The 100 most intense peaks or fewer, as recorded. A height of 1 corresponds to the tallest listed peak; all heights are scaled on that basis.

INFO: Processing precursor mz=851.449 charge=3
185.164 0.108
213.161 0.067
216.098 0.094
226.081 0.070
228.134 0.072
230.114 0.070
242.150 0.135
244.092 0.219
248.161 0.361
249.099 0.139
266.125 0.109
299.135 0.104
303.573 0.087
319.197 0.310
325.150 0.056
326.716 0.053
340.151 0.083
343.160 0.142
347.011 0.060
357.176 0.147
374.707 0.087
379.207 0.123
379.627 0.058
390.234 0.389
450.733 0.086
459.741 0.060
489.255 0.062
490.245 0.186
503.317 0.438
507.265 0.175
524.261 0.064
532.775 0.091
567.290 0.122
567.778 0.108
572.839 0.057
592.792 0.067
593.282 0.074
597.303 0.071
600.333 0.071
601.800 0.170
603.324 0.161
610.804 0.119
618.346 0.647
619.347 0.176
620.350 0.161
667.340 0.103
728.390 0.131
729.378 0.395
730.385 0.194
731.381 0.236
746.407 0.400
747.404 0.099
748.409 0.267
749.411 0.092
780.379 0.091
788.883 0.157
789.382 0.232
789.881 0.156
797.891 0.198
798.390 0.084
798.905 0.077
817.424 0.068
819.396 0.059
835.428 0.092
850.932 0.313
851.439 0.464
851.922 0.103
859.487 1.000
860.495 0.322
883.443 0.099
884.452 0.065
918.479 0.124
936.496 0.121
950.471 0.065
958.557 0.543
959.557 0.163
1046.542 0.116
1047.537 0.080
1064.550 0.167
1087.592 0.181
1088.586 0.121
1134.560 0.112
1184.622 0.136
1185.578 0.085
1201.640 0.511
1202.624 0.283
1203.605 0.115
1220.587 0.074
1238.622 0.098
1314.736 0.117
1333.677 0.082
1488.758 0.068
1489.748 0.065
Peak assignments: 185.164 -> internal VI-CO | 213.161 -> internal VI | 216.098 -> internal QS | 226.081 -> internal NE-H2O | 228.134 -> internal LN | 230.114 -> internal TQ | 242.150 -> internal LQ | 244.092 -> internal NE | 248.161 -> y(2) | 249.099 -> b(2)-NH3 | 266.125 -> b(2) | 319.197 -> y(3) | 325.150 -> internal NEV-H2O | 343.160 -> internal NEV | 357.176 -> internal LNE | 374.707 -> b(6)^2 | 379.207 -> b(3) | 390.234 -> y(4) | 459.741 -> b(8)-H2O^2 | 489.255 -> b(4)-H2O | 490.245 -> b(4)-NH3 | 503.317 -> y(5) | 507.265 -> b(4) | 524.261 -> b(9)-NH3^2 | 532.775 -> b(9)^2 | 567.290 -> b(10)-H2O^2 | 567.778 -> b(10)-NH3^2 | 600.333 -> y(6)-H2O | 603.324 -> b(5)-NH3 | 610.804 -> b(11)-H2O^2 | 618.346 -> y(6) | 619.347 -> y(6) iso1 | 667.340 -> b(12)-H2O^2 | 728.390 -> y(7)-H2O | 729.378 -> y(7)-NH3 | 730.385 -> y(7)-NH3 iso1 | 731.381 -> b(6)-NH3 | 746.407 -> y(7) | 747.404 -> y(7) iso1 | 748.409 -> b(6) | 749.411 -> b(6) iso1 | 788.883 -> b(14)-H2O^2 | 789.382 -> b(14)-NH3^2 | 789.881 -> b(14)-NH3^2 iso1 | 797.891 -> b(14)^2 | 798.390 -> b(14)^2 iso1 | 817.424 -> b(7)-H2O | 835.428 -> b(7) | 859.487 -> y(8) | 860.495 -> y(8) iso1 | 918.479 -> b(8)-H2O | 936.496 -> b(8) | 958.557 -> y(9) | 959.557 -> y(9) iso1 | 1046.542 -> b(9)-H2O | 1047.537 -> b(9)-H2O iso1 | 1064.550 -> b(9) | 1087.592 -> y(10) | 1134.560 -> b(10)-NH3 | 1184.622 -> y(11)-NH3 | 1201.640 -> y(11) | 1203.605 -> b(22)^2 | 1220.587 -> b(11)-H2O | 1238.622 -> b(11) | 1314.736 -> y(12) | 1333.677 -> b(12)-H2O
Candidates, best first: {"QHLQIQSTQSSLNEVIQN[Deamidated]LAATK": "99%"}
Mods: deamidation on N18; Formula: C108H182N32O39; Cleavages seen: 19 of 22; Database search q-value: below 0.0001

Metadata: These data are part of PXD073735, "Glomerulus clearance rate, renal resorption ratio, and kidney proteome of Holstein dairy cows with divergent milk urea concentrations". Organism(s): Bos taurus. Conditions of this sample: strain: German Holstein; material: kidney cortex and medulla; medium: total mixed ration, 15% crude protein. Enzyme used for proteolysis: trypsin. What were the spectra measured on? Q Exactive HF.